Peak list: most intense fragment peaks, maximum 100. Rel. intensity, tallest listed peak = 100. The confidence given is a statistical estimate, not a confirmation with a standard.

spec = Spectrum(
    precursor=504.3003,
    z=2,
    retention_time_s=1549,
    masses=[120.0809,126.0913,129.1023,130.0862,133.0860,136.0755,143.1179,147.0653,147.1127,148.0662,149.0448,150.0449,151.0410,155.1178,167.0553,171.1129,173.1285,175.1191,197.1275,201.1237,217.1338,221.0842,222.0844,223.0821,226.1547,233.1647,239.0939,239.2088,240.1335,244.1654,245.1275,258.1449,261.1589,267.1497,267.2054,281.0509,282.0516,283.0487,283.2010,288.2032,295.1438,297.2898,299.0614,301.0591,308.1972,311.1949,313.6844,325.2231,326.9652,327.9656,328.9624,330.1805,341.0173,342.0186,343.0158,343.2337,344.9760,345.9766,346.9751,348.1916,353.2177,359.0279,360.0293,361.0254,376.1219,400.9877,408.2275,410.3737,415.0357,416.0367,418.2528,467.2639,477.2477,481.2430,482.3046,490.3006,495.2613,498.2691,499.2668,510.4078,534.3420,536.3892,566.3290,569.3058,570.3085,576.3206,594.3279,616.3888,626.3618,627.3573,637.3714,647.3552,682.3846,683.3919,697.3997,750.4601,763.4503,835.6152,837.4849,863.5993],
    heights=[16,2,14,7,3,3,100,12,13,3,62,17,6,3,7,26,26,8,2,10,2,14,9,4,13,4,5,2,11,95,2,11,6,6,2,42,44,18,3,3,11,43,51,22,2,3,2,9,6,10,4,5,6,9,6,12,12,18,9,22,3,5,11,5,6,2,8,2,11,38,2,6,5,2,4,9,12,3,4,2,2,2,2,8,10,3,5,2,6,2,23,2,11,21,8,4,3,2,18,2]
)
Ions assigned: 120.0809 imm(F), 129.1023 y_1-H2O, 130.0862 y_1-NH3, 143.1179 a_2, 147.1127 y_1, 171.1129 b_2, 226.1547 y_2-H2O, 240.1335 b_3-H2O, 244.1654 y_2, 258.1449 b_3, 325.2231 y_3-H2O, 330.1805 internal-SLF-H2O, 343.2337 y_3, 348.1916 internal-SLF, 353.2177 b_4-H2O, 408.2275 internal-LFF, 490.3006 y_4, 495.2613 internal-SLFF, 637.3714 y_5, 647.3552 b_6-H2O, 750.4601 y_6, 837.4849 y_7
Top hit: GLSLFFVPK (confidence 0.99)
Mods: none
Formula: C51H78N10O11
Monoisotopic mass: 1006.5852 Da
Precursor error: +0.9 ppm
Share of listed intensity explained: 37%
Bonds covered: 7 of 8
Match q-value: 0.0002
Measured neutral mass: 1006.586 Da

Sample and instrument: Proteins were digested with trypsin. Tandem mass spectra were obtained on Q Exactive HF by means of HCD fragmentation.